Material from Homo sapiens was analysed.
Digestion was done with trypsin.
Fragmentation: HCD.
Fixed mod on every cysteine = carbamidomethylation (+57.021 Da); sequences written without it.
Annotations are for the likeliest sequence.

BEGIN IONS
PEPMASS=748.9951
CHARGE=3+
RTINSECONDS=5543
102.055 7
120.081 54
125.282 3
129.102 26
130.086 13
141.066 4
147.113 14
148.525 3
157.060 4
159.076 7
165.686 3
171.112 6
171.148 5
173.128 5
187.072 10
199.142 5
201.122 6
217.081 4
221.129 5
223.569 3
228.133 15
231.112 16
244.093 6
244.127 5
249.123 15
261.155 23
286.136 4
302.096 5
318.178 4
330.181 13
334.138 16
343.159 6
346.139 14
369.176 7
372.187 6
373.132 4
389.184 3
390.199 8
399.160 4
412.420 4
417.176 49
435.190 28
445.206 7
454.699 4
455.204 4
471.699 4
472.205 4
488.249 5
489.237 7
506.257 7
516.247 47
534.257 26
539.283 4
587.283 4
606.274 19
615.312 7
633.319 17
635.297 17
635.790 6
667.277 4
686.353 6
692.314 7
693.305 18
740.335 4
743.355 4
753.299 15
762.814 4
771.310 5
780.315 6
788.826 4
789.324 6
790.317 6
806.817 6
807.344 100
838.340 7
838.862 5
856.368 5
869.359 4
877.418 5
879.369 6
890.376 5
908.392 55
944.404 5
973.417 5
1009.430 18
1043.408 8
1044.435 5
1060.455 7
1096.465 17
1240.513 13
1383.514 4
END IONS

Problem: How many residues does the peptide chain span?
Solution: A total of 23 residues.

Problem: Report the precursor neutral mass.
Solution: That works out to 2243.963 Da: (m/z − 1.00728) × 3.

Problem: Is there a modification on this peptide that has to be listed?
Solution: No.

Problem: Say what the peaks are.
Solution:
immonium E	102.055
immonium F	120.081
y1-H2O	129.102
y1-NH3	130.086
y1	147.113
a2	159.076
int VA	171.112
int VV-CO	171.148
int TV-CO	173.128
b2	187.072
int VV	199.142
int TV	201.122
int SE	217.081
int FT-CO	221.129
int VAG	228.133
int FT-H2O	231.112
int EN	244.093
y2-NH3	244.127
int FT	249.123
y2	261.155
int GDE	302.096
b3	334.138
int VAGD	343.159
y3-H2O	372.187
int EEN	373.132
y3	390.199
b4-H2O	417.176
b4	435.190
y9++	454.699
y9++ isotope	455.204
a5	506.257
b5-H2O	516.247
b5	534.257
y5	606.274
b6-H2O	615.312
b6	633.319
b7-H2O	686.353
y6	693.305
y16-NH3++	762.814
y16++	771.310
y8-H2O	789.324
y8-NH3	790.317
y17++	806.817
y8	807.344
y18++	856.368
y9-H2O	890.376
y9	908.392
y10	1009.430
y11	1096.465
y13	1240.513

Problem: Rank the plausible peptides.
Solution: ADFTVVAGDEGSSTTGGSSEENK (secure)

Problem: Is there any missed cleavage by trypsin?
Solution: Missed cleavages: none.

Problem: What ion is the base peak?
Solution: The peak at m/z 807.344 is assigned to y8, which represents the last 8 residues (GGSSEENK), charge 1+.

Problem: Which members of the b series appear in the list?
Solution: b2, b3, b4, b5 and b6.